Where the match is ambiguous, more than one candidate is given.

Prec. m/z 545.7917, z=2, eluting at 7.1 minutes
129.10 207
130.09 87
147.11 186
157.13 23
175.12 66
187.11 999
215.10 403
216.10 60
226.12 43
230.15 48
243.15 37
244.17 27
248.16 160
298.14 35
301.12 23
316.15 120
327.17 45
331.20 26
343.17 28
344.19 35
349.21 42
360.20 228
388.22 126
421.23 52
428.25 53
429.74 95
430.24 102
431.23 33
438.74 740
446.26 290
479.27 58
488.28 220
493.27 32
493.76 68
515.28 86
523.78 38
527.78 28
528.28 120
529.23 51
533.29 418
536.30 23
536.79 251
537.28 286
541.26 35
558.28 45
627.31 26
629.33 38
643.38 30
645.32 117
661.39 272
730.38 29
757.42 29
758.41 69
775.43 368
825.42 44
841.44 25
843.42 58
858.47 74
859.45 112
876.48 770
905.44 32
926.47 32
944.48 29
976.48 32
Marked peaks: 147.11 is y1+; 248.16 is y2+; 349.21 is y3+; 446.26 is y4+; 533.29 is y5+; 661.39 is y6+; 331.20 is y6++; 775.43 is y7+; 388.22 is y7++; 876.48 is y8+; 438.74 is y8++; 488.28 is y9++; 215.10 is b2+; 316.15 is b3+; 558.28 is b5+; 645.32 is b6+; 843.42 is b8+; 944.48 is b9+; 129.10 is y1-H2O+; 130.09 is y1-NH3+; 230.15 is y2-H2O+; 428.25 is y4-H2O+; 515.28 is y5-H2O+; 643.38 is y6-H2O+; 757.42 is y7-H2O+; 758.41 is y7-NH3+; 858.47 is y8-H2O+; 859.45 is y8-NH3+; 429.74 is y8-H2O++; 479.27 is y9-H2O++; 298.14 is b3-H2O+; 541.26 is b5-NH3+; 627.31 is b6-H2O+; 825.42 is b8-H2O+; 926.47 is b9-H2O+; 187.11 is a2+; 536.79 is precursor-H2O++; 537.28 is precursor-NH3++; 216.10 is TN internal; 243.15 is NK internal; 344.19 is TNK internal; 431.23 is TNKS internal; 430.24 is y8-H2O++ isotope
Rank 1: DVTNKSPTTK (secure)
Modifications: none; Mass error: +2.1 ppm; Explained intensity: 87%; Backbone bonds with an ion: 9 of 9; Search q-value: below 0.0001; Source protein: Large ribosomal subunit protein eL31 (rpl31e, Q6M155); Order not fixed by the main ion series: none

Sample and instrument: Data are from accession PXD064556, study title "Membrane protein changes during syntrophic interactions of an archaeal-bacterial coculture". The study's record names Nitratidesulfovibrio vulgaris str. Hildenborough and Methanococcus maripaludis S2. For digestion, trypsin was used. Which instrument and fragmentation? Orbitrap Exploris 480 and HCD.